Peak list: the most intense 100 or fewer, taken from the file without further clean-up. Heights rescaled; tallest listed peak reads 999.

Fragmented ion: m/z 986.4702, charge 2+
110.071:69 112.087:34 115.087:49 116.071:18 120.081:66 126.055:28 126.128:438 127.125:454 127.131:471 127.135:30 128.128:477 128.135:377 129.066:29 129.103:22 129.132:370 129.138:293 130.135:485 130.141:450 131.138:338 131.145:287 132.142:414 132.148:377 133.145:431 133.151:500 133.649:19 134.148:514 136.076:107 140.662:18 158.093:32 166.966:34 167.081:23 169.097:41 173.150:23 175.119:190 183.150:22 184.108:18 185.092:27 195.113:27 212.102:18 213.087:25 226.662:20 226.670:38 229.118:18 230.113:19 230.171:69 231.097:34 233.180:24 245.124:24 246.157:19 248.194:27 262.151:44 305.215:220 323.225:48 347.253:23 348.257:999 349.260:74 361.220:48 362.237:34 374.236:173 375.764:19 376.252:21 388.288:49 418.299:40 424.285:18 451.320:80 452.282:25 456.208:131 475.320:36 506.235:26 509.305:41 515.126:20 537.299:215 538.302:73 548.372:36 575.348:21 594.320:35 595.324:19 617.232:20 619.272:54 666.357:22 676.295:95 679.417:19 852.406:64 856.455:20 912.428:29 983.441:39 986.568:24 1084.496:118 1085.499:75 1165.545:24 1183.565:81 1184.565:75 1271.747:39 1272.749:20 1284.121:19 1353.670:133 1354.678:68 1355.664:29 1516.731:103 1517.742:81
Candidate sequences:
#1 (tmtpro)-C(triox)YGIVTMSSSTEVSR (confidence 0.90)
Modifications: a TMTpro tag on the N-terminus and trioxidation on C1
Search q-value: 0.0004
Order taken from the database: S8-E12
Peak annotations: immonium R-NH3 at 112.087, reporter at 126.128, reporter at 127.125, reporter at 127.131, reporter at 127.135, reporter at 128.128, reporter at 128.135, reporter at 129.132, reporter at 129.138, reporter at 130.135, reporter at 130.141, reporter at 131.138, reporter at 131.145, reporter at 132.142, reporter at 132.148, reporter at 133.145, reporter at 133.151, reporter at 134.148, immonium Y at 136.076, y1-NH3+ at 158.093, y1+ at 175.119, y2-NH3+ at 245.124, y2+ at 262.151, tag ion at 305.215, y3+ at 361.220, b1+ at 456.208, b2+ at 619.272, b3+ at 676.295, y8+ at 852.406, y9+ at 983.441, y10+ at 1084.496, y10+ isotope at 1085.499, y11-H2O+ at 1165.545, y11+ at 1183.565, y11+ isotope at 1184.565, y13+ at 1353.670, y13+ isotope at 1354.678, y14+ at 1516.731, y14+ isotope at 1517.742

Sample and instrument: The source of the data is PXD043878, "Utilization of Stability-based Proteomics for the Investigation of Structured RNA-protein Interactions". The material is from Homo sapiens. The sample: strain: LNCaP; material: nuclear lysate. Peptides were produced with trypsin as the protease. These are HCD spectra acquired on Orbitrap Exploris 480.